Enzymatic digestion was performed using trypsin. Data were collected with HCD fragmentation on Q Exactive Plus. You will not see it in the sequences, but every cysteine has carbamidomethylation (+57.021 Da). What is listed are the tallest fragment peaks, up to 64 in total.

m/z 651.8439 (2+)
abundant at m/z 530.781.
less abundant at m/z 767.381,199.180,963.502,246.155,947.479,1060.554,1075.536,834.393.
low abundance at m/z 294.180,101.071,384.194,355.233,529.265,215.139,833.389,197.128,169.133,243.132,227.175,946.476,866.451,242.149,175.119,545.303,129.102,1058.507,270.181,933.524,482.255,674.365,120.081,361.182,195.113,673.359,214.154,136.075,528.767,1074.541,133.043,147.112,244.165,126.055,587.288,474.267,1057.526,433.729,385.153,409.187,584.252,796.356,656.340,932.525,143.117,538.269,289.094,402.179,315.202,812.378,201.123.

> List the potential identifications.
IEPPVPFQYGR (prob. 99%)

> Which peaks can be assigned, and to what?
101.071 (Imm-Q); 120.081 (Imm-F); 136.075 (Imm-Y); 169.133 (int. PV-CO); 175.119 (y1); 195.113 (int. PP); 197.128 (int. PV); 215.139 (a2); 243.132 (b2); 294.180 (int. PPV); 384.194 (y6^2); 433.729 (y7^2); 482.255 (y8^2); 530.781 (y9^2); 767.381 (y6); 866.451 (y7); 946.476 (y8-NH3); 963.502 (y8); 1060.554 (y9)
Likely also present: LIQLCQALDAR/2 at m/z 650.86, with 227.175 (b2); 246.155 (y2); 355.233 (b3); 361.182 (y3); 474.267 (y4); 545.303 (y5); 673.359 (y6); 833.389 (y7)